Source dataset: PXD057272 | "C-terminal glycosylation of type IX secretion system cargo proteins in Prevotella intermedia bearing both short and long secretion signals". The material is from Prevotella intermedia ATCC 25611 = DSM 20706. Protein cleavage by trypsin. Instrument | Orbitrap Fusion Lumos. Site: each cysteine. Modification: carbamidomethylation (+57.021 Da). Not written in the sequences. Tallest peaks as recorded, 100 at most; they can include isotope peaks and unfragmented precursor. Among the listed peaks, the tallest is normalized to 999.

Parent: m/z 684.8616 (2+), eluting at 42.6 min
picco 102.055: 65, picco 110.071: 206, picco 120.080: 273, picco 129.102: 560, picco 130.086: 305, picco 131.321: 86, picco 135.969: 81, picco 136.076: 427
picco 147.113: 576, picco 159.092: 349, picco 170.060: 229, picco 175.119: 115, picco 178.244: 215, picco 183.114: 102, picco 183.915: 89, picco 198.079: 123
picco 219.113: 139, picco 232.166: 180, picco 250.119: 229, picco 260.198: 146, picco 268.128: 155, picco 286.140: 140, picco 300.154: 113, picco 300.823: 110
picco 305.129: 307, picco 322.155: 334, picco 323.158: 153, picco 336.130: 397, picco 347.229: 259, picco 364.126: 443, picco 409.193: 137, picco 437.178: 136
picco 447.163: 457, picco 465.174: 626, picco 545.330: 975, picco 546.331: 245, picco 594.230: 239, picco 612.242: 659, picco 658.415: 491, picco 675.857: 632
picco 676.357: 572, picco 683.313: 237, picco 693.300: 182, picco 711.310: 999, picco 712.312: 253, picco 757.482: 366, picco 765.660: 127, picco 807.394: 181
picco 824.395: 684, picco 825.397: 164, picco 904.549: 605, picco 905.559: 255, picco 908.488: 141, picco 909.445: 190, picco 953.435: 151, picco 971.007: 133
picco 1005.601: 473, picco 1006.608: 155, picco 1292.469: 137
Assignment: (pyro)-EDHTFVLPTSIK - 75%
Peak labels:
| m/z | ion |
|---|---|
| 147.113 | y1 |
| 260.198 | y2 |
| 347.229 | y3 |
| 545.330 | y5 |
| 658.415 | y6 |
| 757.482 | y7 |
| 904.549 | y8 |
| 1005.601 | y9 |
| 364.126 | b3 |
| 465.174 | b4 |
| 612.242 | b5 |
| 711.310 | b6 |
| 824.395 | b7 |
| 129.102 | y1-H2O |
| 130.086 | y1-NH3 |
| 447.163 | b4-H2O |
| 594.230 | b5-H2O |
| 693.300 | b6-H2O |
| 336.130 | a3 |
| 437.178 | a4 |
| 683.313 | a6 |
| 675.857 | precursor-H2O^2+ |
| 268.128 | internal PTS-H2O |
| 286.140 | internal PTS |
| 102.055 | immonium E |
| 110.071 | immonium H |
| 120.080 | immonium F |
| 546.331 | y5 isotope |
| 676.357 | precursor-H2O^2+ isotope |
| 712.312 | b6 isotope |
| 825.397 | b7 isotope |
| 905.559 | y8 isotope |
| 1006.608 | y9 isotope |